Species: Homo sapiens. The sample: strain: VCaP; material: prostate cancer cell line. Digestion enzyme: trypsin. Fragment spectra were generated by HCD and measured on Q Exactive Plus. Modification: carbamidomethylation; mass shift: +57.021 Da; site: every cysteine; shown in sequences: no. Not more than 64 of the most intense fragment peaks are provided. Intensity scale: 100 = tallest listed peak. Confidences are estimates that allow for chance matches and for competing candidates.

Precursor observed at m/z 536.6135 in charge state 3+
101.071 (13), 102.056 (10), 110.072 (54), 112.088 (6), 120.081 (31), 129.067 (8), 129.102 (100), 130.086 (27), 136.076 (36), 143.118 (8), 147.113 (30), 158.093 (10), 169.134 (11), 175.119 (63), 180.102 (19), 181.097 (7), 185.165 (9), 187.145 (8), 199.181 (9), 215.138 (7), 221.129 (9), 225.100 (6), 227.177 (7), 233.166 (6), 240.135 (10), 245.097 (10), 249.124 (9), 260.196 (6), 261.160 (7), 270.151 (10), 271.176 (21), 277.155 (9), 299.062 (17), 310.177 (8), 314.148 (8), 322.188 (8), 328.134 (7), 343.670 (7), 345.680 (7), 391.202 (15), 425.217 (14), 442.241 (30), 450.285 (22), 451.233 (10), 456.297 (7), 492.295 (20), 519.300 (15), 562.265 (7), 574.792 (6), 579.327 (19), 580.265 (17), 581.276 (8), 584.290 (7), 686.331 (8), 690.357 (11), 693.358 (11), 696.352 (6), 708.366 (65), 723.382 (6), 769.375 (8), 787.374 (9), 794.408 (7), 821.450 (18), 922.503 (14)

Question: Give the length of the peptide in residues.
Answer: Number of residues: 13.

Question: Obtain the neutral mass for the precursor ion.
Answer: The calculation (m/z − 1.00728) × 3 returns 1606.819 Da.

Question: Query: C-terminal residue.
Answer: K = lysine.

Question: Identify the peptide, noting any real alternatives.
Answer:
#1 KQNAPM[Oxidation]TLEEFRK | very high, 99%

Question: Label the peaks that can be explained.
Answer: 101.071 = imm(Q), 102.056 = imm(E), 112.088 = imm(R-NH3), 120.081 = b2-H2O++, 129.102 = y1-H2O, 130.086 = y1-NH3, 147.113 = y1, 240.135 = b2-NH3, 270.151 = b5++, 314.148 = internal-QNA, 343.670 = b6++, 345.680 = y5-H2O++, 425.217 = b4-NH3, 442.241 = b4, 450.285 = y3, 562.265 = internal-EEFR, 574.792 = y9-H2O++, 579.327 = y4, 686.331 = b6, 690.357 = y5-H2O, 708.366 = y5, 723.382 = b7-CH4SO, 769.375 = b7-H2O, 787.374 = b7, 821.450 = y6, 922.503 = y7

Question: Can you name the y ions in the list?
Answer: y1, y3, y4, y5, y6 and y7.

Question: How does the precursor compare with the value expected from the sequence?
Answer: The m/z calculates to 536.6119, so the error is +3.1 ppm.

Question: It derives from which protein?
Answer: Golgi-specific brefeldin A-resistance guanine nucleotide exchange factor 1 (GBF1, Q92538), residues 845 to 857.

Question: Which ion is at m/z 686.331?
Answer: The ion observed at m/z 686.331 is b6. It represents the first 6 residues (KQNAPM), charge 1+.